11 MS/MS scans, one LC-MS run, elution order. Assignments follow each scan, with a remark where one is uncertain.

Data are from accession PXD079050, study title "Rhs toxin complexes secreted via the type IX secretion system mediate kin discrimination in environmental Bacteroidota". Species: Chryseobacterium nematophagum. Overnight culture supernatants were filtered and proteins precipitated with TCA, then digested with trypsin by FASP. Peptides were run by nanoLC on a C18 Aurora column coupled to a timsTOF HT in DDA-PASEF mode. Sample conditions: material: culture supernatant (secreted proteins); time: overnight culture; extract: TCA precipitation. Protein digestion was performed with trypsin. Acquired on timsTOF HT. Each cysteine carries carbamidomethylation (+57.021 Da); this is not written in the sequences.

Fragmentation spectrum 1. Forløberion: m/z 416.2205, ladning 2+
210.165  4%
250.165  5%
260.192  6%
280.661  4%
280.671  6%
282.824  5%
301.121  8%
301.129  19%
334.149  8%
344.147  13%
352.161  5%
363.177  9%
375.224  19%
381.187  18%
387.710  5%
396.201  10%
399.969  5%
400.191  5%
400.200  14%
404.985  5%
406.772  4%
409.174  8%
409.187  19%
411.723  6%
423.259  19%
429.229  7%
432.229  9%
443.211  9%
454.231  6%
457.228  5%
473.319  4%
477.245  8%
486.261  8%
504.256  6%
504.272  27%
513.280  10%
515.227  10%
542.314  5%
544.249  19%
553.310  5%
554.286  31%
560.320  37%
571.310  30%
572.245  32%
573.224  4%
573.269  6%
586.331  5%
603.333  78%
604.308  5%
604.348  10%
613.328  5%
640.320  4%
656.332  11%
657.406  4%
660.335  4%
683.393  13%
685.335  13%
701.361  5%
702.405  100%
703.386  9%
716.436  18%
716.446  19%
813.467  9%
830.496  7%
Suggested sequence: GDVHYIK (good, 95%)
Bond coverage: 5 of 6
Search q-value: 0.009
Organism: Chryseobacterium nematophagum
Ions assigned: y4 560.320, b5 572.245, y3 423.259, b4 409.187, a5 544.249, a4 381.187, b6 685.335, y2 260.192, y6²⁺ 387.710, y4²⁺ 280.661

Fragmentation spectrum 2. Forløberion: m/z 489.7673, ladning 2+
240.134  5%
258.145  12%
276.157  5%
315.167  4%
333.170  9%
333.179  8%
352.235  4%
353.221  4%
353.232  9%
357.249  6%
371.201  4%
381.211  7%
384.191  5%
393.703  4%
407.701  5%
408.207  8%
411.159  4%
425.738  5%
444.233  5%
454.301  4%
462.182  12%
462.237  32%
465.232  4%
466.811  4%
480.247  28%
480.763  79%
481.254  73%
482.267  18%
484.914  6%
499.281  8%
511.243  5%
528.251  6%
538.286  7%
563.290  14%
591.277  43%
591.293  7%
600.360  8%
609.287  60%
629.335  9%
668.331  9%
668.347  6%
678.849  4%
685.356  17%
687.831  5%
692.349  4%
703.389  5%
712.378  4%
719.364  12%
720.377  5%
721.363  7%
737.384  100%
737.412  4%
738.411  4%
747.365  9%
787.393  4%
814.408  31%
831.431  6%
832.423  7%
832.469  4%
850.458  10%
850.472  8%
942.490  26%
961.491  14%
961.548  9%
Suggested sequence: QLKEFGEK (firm, 99%)
Bond coverage: 7 of 7
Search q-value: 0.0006
Organism: Chryseobacterium nematophagum
Ions assigned: y6 737.384, p-H2O²⁺ 480.763, p-NH3²⁺ 481.254, y5 609.287, y5-H2O 591.277, y4-H2O 462.237, b7-H2O 814.408, y4 480.247, b4-NH3 482.267, y6-H2O 719.364, y2-H2O 258.145, b5-NH3 629.335, y7 850.472, b7-NH3²⁺ 408.207, y3 333.179, b7 832.423, y2 276.157, b6 703.389, y7²⁺ 425.738, b3-H2O 352.235, y7-H2O 832.469, y3-H2O 315.167, b3-NH3 353.221

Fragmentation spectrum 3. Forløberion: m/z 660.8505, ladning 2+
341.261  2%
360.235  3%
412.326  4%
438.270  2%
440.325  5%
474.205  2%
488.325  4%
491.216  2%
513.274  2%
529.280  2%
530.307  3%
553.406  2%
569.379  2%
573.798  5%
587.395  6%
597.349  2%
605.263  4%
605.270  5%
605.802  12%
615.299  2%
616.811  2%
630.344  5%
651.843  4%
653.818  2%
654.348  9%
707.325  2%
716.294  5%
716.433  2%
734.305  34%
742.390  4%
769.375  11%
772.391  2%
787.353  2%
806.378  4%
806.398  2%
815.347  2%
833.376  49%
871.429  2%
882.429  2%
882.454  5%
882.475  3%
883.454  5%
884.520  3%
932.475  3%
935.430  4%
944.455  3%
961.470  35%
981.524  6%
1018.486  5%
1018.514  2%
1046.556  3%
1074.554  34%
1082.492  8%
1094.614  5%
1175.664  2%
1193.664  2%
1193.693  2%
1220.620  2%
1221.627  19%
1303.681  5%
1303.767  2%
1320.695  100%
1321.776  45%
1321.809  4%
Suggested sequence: VFLKVENNSDR (firm, 99%)
Bond coverage: 8 of 10
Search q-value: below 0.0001
Organism: Chryseobacterium nematophagum
Ions assigned: p 1320.695, y7 833.376, y8 961.470, y9 1074.554, y6 734.305, y10 1221.627, b5 587.395, y6-H2O 716.294, b10²⁺ 573.798, y5 605.263, p-H2O²⁺ 651.843, b4 488.325, b3 360.235, y8-NH3 944.455, b6 716.433, y4 491.216, b5-H2O 569.379

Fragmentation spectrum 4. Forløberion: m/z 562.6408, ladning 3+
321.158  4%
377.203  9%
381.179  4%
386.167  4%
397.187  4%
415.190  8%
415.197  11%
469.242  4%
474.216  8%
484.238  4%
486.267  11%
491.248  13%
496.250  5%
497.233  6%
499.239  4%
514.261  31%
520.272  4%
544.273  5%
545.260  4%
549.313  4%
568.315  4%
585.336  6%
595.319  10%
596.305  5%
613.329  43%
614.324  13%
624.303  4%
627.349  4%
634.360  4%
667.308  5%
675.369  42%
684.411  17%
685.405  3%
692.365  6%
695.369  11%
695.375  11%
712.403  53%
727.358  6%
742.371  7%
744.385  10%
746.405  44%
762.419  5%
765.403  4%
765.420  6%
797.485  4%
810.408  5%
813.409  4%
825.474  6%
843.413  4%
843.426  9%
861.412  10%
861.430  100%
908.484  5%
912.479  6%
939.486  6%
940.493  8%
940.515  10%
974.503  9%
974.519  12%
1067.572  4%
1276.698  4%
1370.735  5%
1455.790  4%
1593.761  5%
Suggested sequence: VVKGNDVIDAIANTEK (firm, 99%)
Bond coverage: 8 of 15
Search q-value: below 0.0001
Ions assigned: y8 861.430, b7 712.403, y7 746.405, b6 613.329, y6 675.369, y4 491.248, y9 974.519, b7-NH3 695.375, int. KGND 415.197, y14²⁺ 744.385, b6-H2O 595.319, b9 940.515, y3 377.203, y8-H2O 843.426, y4-NH3 474.216, a6 585.336, b8 825.474, y5-H2O 544.273, b6-NH3 596.305, y5-NH3 545.260, int. GNDV 386.167, a8 797.485

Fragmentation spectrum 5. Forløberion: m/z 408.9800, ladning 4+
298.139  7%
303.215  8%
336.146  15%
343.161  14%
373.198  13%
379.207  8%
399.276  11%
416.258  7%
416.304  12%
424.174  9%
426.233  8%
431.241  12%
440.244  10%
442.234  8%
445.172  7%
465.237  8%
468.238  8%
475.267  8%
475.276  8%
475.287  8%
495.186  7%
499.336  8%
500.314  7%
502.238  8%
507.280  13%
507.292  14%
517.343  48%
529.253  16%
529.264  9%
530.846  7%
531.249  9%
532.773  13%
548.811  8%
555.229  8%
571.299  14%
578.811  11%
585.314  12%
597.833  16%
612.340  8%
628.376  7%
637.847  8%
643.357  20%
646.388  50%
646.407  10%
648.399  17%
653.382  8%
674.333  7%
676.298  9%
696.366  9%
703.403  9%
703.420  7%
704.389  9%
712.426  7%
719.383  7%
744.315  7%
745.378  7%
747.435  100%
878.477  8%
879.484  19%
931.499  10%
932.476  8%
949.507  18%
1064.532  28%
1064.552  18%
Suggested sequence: ILDVKDAMTETLKR (firm, 99%)
Bond coverage: 10 of 13
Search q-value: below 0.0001
Ions assigned: y6 747.435, y5 646.388, y4 517.343, y9 1064.532, y8 949.507, y9²⁺ 532.773, y13³⁺ 507.280, y11³⁺ 431.241, y3 416.304, y3-NH3 399.276, y8-H2O 931.499, y2 303.215, y11-NH3²⁺ 637.847, y4-H2O 499.336, y8-NH3 932.476, y7 878.477, y8²⁺ 475.267, y4-NH3 500.314, y5-H2O 628.376

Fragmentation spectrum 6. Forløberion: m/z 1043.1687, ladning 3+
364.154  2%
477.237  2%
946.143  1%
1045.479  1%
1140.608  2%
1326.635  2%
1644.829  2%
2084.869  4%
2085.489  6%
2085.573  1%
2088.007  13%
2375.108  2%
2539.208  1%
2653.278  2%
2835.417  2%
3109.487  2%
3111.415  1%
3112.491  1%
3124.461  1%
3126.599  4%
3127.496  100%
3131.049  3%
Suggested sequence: YEAIIYEDGKDADYINNPQSYNIYKK (tentative, 60%) / another sequence or form (tentative, 40%)
Ions assigned: p 3127.496, y20 2375.108, y9 1140.608, b3 364.154, y24 2835.417, b4 477.237, y13 1644.829

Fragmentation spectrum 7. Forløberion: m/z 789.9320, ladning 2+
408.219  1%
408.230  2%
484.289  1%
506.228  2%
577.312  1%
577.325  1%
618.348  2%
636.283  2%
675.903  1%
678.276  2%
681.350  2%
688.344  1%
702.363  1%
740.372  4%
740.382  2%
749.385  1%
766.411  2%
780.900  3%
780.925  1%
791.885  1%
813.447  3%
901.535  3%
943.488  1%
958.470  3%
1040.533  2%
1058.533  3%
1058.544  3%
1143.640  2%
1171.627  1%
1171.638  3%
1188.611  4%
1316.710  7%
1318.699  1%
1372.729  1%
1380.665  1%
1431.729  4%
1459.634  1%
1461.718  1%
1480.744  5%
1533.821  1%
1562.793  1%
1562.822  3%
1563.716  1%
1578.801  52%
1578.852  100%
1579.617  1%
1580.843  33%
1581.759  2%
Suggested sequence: VRIDTLDSTGIFNK (good, 90%)
Bond coverage: 6 of 13
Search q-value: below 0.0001
Ions assigned: p 1578.852, b7 813.447, b10 1058.544, y7 766.411, y13²⁺ 740.382, b10-H2O 1040.533, a11 1143.640, b12 1318.699, p-H2O²⁺ 780.925, y3 408.219, b4 484.289, y7-NH3 749.385, b11 1171.627, b11-H2O²⁺ 577.312

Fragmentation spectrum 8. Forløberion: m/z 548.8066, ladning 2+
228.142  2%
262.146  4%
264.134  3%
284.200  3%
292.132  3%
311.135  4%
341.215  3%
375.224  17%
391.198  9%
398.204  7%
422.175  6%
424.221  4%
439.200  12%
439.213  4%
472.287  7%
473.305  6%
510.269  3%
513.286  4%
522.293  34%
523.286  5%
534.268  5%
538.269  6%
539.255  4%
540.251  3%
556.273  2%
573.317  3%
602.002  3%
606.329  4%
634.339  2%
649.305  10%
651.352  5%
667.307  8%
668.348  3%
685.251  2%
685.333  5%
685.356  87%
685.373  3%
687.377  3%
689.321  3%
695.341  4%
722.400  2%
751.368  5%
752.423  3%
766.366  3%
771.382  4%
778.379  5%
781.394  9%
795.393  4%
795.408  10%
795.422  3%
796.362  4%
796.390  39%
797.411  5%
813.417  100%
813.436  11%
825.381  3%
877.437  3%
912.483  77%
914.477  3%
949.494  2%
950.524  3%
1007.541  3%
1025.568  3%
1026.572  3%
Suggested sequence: ALVQYFLDK (firm, 99%)
Bond coverage: 6 of 8
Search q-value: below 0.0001
Ions assigned: y6 813.417, y5 685.356, y7 912.483, y6-NH3 796.390, y4 522.293, y3 375.224, int. QYF 439.200, y6-H2O 795.408, int. VQY 391.198, y6-H2O²⁺ 398.204, int. VQYF 538.269, y8²⁺ 513.286, int. YFL 424.221, b3 284.200, int. QY-CO 264.134, y8+i 1026.572, int. QY 292.132, y8 1025.568

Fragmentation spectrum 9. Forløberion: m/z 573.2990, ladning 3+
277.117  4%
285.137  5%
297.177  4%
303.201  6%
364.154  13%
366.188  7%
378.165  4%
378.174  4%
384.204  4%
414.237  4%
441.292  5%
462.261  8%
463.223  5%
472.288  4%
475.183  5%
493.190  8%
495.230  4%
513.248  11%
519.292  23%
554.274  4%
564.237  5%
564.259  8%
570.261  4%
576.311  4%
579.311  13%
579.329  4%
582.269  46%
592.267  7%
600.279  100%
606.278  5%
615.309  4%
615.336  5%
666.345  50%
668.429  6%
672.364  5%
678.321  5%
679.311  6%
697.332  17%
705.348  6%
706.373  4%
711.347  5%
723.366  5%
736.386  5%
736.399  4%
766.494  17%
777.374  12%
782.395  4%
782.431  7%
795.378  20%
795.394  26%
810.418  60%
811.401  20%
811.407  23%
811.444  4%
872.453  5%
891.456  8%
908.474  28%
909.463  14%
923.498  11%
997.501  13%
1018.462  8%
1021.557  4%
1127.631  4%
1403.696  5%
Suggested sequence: HFVESPLLESFEVGK (firm, 99%)
Bond coverage: 10 of 14
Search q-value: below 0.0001
Ions assigned: b5 600.279, b7 810.418, y6 666.345, b5-H2O 582.269, y8 908.474, y7 795.394, b6 697.332, int. ESF 364.154, y5 579.311, y7-H2O 777.374, b4 513.248, b8 923.498, b8²⁺ 462.261, y8-NH3 891.456, b3-H2O 366.188, y3 303.201, b6-H2O 679.311, b2 285.137, int. FVES 463.223, y4-H2O 414.237, int. FE 277.117, y9 1021.557, y14-NH3²⁺ 782.395, b4-H2O 495.230, b3 384.204

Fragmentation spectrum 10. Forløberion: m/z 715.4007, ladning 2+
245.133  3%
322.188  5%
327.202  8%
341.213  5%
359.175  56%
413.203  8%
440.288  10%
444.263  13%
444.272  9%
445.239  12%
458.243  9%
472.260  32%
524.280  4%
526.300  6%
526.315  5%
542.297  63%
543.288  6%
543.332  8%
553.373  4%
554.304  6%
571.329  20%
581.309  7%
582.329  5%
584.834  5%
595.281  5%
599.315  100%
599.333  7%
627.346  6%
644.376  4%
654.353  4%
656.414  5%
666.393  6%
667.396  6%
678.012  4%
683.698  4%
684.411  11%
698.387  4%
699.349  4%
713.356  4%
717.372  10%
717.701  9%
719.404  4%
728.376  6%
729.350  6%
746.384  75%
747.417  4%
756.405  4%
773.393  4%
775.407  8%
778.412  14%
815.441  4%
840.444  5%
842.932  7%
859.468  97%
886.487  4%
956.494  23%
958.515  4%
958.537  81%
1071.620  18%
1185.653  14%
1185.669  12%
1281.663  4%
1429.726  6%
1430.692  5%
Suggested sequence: MINIVLFGPPGSGK (firm, 99%)
Bond coverage: 8 of 13
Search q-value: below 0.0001
Organism: Chryseobacterium nematophagum
Ions assigned: y7 599.315, y9 859.468, y10 958.537, y8 746.384, y6 542.297, b3 359.175, b4 472.260, b5 571.329, y11 1071.620, a4 444.263, y12 1185.669, y5 445.239, b6 684.411, int. INIV 440.288, int. NIV 327.202, a5 543.332, y7-H2O 581.309, b5-NH3 554.304, y8-H2O 728.376, y8-NH3 729.350, a6 656.414, y6-H2O 524.280, b2 245.133

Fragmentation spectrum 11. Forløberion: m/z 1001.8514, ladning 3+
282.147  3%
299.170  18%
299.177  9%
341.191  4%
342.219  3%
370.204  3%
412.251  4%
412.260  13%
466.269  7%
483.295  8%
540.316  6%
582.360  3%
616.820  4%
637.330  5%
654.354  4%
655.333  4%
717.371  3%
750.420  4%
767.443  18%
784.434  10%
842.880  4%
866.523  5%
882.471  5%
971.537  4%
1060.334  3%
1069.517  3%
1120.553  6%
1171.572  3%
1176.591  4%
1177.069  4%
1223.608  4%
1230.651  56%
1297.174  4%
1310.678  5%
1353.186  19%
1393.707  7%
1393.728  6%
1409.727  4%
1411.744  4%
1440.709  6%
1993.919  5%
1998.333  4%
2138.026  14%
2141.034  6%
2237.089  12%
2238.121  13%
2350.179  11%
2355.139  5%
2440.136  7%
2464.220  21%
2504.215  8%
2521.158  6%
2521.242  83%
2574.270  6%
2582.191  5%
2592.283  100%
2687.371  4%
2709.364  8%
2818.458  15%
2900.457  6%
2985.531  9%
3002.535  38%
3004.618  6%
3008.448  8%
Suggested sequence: NALLAGNIVEANEMLGYPYSVSGTVVHGK (good, 90%)
Bond coverage: 13 of 28
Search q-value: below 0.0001
Organism: Chryseobacterium nematophagum
Ions assigned: y25 2592.283, y24 2521.242, y12 1230.651, y23 2464.220, y26²⁺ 1353.186, b3 299.170, b8 767.443, y27 2818.458, y20 2138.026, y21 2237.089, y22 2350.179, y8 784.434, y24-NH3 2504.215, b5 483.295, y13 1393.707, b5-NH3 466.269, y25-H2O 2574.270, b6 540.316, b14 1440.709, b7-NH3 637.330, y26-H2O 2687.371, b4 412.251, y3 341.191, y27²⁺ 1409.727, b8-NH3 750.420, b7 654.354, y23-H2O²⁺ 1223.608, b3-NH3 282.147, y20²⁺ 1069.517